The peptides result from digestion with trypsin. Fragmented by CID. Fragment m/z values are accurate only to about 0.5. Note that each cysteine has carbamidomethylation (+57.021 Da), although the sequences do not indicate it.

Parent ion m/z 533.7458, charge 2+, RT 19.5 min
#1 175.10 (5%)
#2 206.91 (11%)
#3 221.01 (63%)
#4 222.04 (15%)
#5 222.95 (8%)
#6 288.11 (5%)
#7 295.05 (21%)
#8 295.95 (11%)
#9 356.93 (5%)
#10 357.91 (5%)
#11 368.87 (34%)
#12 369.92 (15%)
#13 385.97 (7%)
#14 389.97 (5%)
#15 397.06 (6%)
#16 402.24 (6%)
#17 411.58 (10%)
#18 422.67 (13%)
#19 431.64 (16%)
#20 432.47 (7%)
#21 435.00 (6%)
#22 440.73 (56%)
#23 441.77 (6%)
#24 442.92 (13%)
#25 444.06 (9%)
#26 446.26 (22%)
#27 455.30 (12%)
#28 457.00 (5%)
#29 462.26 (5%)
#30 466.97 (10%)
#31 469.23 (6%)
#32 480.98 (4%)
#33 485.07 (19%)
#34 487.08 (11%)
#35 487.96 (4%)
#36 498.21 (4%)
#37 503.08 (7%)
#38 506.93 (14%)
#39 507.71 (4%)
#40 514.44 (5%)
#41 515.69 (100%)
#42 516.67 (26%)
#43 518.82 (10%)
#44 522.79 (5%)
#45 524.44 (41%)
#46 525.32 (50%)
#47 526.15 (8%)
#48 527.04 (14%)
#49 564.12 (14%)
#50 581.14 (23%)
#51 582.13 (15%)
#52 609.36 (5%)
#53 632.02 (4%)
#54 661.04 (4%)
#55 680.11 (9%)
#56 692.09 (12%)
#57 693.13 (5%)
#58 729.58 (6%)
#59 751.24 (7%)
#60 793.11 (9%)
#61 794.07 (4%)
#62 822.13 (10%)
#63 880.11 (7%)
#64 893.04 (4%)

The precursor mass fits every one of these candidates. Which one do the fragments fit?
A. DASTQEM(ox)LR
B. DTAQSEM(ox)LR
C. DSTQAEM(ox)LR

A.

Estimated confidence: very strong
Peak annotations: y7^2 440.73; parent-18^2 524.44; b5-18 485.07; y4 564.12; b5 503.08; y1 175.10; y2 288.11